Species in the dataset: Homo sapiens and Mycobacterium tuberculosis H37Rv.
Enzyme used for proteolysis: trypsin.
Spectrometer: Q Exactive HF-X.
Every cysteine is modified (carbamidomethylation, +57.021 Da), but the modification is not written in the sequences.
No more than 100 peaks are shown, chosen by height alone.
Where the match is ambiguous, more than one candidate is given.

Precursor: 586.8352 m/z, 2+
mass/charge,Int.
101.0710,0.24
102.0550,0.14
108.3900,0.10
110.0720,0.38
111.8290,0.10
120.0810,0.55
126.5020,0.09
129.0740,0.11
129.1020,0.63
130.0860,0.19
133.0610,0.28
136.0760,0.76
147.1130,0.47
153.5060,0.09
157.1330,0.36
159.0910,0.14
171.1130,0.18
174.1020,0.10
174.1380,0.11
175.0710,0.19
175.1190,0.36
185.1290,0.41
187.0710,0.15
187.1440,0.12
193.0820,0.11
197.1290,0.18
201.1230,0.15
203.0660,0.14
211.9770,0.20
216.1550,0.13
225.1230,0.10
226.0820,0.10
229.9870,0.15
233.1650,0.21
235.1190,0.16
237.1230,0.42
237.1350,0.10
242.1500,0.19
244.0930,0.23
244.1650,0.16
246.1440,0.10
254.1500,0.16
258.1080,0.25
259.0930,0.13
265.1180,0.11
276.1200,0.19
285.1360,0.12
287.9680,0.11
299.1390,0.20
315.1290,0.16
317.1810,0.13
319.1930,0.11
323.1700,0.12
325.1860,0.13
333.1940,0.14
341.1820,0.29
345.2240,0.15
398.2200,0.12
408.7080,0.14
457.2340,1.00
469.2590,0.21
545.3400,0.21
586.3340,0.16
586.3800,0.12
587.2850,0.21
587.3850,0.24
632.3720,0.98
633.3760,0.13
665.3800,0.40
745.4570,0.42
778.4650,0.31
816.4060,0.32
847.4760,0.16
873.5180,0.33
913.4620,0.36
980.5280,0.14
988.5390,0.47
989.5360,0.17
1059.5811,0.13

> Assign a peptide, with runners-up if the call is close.
1. LADQLSTVAVR (0.99)

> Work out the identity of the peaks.
175.1190 is y1 | 345.2240 is y3 | 545.3400 is y5 | 632.3720 is y6 | 745.4570 is y7 | 873.5180 is y8 | 988.5390 is y9 | 1059.5811 is y10 | 185.1290 is b2 | 157.1330 is a2 | 315.1290 is int ADQ | 101.0710 is immonium Q | 633.3760 is y6 M+1 | 989.5360 is y9 M+1

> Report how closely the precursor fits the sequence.
The theoretical value, m/z 586.8353, yields a relative error of -0.2 ppm.

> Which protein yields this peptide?
Probable oxidoreductase (Rv0077c, O53622, Mycobacterium tuberculosis), residues 265 to 275.

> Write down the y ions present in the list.
y1, y3, y5, y6, y7, y8, y9 and y10.

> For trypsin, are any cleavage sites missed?
No missed cleavages.